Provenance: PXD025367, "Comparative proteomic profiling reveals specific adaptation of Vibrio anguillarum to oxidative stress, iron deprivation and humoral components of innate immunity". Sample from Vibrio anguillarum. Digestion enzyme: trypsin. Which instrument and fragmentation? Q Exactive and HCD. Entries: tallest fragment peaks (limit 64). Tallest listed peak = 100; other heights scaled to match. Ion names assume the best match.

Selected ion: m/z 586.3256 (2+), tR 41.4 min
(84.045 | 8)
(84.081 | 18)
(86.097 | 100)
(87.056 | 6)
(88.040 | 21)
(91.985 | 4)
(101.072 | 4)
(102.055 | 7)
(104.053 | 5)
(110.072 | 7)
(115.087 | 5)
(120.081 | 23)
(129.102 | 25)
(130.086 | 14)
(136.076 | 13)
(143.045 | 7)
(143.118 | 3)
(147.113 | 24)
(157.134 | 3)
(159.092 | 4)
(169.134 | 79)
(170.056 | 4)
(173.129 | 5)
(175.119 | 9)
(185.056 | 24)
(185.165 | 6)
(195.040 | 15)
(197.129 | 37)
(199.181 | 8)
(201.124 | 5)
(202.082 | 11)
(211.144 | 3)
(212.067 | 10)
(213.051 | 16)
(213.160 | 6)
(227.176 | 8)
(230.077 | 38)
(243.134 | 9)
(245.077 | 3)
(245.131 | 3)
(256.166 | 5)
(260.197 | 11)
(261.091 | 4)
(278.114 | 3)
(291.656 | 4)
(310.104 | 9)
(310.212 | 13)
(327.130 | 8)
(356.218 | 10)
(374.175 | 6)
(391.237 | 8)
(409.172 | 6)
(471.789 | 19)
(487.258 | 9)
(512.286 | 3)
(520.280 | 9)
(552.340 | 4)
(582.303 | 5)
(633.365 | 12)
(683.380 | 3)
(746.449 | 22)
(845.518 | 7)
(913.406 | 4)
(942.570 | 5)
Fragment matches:
ion	m/z
y1 +K	147.113
y2 +L	260.197
y3 +M	391.237
y4 +E	520.280
y5 +I	633.365
y6 +L	746.449
y7 +V	845.518
y8 +P	942.570
y8 2+	471.789
b2 +DN	230.077
b3 +P	327.130
y1-H2O	129.102
y1-NH3	130.086
b2-H2O	212.067
b2-NH3	213.051
b3-NH3	310.104
b4-NH3	409.172
a1	88.040
a2	202.082
int(PV-CO)	169.134
int(VL-CO)	185.165
int(PV)	197.129
int(LI-CO)	199.181
int(VL)	213.160
int(LI)	227.176
int(IE)	243.134
int(ML)	245.131
int(EM)	261.091
int(PVL)	310.212
int(LIE)	356.218
int(IEM)	374.175
int(LIEM)	487.258
int(PVLIE)	552.340
int(PVLIEM)	683.380
imm. E-H2O	84.045
imm. K-NH3	84.081
imm. L/I	86.097
imm. N	87.056
imm. E	102.055
imm. M	104.053
Proposed sequence: DNPVLIEMLK (confidence 99%)
PTMs: none
Elemental formula: C52H90N12O16S
Monoisotopic mass: 1170.6318 Da
Explained intensity: 79%
Cleavages seen: 8 of 9
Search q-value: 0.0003
Neutral mass: 1170.637 Da